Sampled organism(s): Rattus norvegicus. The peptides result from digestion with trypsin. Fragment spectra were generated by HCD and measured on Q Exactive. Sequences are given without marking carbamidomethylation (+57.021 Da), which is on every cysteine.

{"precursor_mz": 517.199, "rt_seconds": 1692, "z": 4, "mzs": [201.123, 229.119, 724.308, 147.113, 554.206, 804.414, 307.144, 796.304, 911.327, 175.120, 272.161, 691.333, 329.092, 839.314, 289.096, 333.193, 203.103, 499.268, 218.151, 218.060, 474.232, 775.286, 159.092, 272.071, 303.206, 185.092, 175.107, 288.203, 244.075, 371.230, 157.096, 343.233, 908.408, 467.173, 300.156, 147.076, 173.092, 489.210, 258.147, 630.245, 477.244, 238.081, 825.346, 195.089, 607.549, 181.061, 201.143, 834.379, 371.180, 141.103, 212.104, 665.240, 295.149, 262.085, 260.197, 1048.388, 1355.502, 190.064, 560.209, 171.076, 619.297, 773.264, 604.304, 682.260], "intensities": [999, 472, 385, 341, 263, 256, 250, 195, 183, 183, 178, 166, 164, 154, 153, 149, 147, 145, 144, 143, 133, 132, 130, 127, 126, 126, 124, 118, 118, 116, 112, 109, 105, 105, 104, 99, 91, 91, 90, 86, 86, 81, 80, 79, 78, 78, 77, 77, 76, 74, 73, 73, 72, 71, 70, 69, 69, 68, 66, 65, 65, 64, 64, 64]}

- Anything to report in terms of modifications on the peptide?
  No.

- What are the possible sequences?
  1) VECGAGHFCHDNQSCCK | secure

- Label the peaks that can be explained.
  {"y(1)": 147.113, "a(2)": 201.123, "b(2)": 229.119, "internal CGA": 289.096, "y(2)": 307.144, "y(3)": 467.173, "y(4)": 554.206, "y(5)-NH3": 665.240, "y(5)": 682.260, "y(12)++": 775.286, "y(6)": 796.304, "y(14)++": 839.314, "y(7)": 911.327, "y(8)": 1048.388, "y(10)": 1355.502}